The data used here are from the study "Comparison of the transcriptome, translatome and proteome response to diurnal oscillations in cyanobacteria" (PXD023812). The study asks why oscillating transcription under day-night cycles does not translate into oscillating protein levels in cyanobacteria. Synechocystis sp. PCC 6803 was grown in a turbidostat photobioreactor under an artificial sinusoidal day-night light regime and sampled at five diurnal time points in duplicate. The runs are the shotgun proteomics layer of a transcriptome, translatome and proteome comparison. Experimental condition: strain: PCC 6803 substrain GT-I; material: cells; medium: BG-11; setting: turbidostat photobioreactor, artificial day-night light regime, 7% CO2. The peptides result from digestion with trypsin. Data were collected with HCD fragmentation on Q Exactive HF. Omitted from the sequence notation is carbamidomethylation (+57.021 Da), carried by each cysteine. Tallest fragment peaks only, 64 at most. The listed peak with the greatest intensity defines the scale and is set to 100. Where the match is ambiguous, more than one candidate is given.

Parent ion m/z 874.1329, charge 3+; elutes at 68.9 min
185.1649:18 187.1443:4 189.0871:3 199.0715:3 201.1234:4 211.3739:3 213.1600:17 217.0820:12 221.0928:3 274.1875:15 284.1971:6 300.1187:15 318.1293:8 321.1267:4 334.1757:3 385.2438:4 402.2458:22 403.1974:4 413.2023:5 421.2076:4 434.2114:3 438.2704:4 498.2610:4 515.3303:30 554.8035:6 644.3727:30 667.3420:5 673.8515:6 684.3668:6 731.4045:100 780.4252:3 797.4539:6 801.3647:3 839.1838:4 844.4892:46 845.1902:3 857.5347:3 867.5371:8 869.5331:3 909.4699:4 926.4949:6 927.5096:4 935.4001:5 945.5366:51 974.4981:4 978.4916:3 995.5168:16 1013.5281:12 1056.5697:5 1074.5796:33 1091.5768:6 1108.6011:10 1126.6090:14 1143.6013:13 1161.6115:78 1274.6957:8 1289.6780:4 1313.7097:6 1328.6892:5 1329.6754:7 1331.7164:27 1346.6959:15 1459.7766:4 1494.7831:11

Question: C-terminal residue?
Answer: That is arginine (R).

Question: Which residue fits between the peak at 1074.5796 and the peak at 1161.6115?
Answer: The separation is 87.0319, consistent with serine (S) at residue mass 87.0320.

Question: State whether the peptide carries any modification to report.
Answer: Nope.

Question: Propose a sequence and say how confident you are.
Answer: LVATANNLESLYGISETLSELQVR (99%)

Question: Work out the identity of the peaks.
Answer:
- y2 +VR, 274.1875
- y3 +Q, 402.2458
- y4 +L, 515.3303
- y5 +E, 644.3727
- y6 +S, 731.4045
- y7 +L, 844.4892
- y8 +T, 945.5366
- y9 +E, 1074.5796
- y10 +S, 1161.6115
- y11 +I, 1274.6957
- y12 +G, 1331.7164
- y13 +Y, 1494.7831
- b2 +LV, 213.1600
- b3 +A, 284.1971
- b4 +T, 385.2438
- b7 +ANN, 684.3668
- b8 +L, 797.4539
- b9 +E, 926.4949
- b10 +S, 1013.5281
- b11 +L, 1126.6090
- b12 +Y, 1289.6780
- b13 +G, 1346.6959
- b14 +I, 1459.7766
- y9-H2O, 1056.5697
- y10-H2O, 1143.6013
- y12-H2O, 1313.7097
- b5-H2O, 438.2704
- b7-NH3, 667.3420
- b8-NH3, 780.4252
- b9-NH3, 909.4699
- b10-H2O, 995.5168
- b11-H2O, 1108.6011
- b13-H2O, 1328.6892
- b13-NH3, 1329.6754
- a2, 185.1649
- internal ES-CO, 189.0871
- internal ES-H2O, 199.0715
- internal SL, 201.1234
- internal ES, 217.0820
- internal YG, 221.0928
- internal SET-H2O, 300.1187
- internal SET, 318.1293
- internal LYG, 334.1757
- internal SLYG, 421.2076

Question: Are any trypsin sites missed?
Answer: None present.

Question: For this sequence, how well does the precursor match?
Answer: Taking 874.1325 as the calculated m/z, the error equals +0.5 ppm.

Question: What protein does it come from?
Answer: tRNA (guanine(46)-N(7))-methyltransferase (cbiT, P73547), residues 168 to 191.

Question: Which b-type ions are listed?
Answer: b2, b3, b4, b7, b8, b9, b10, b11, b12, b13 and b14.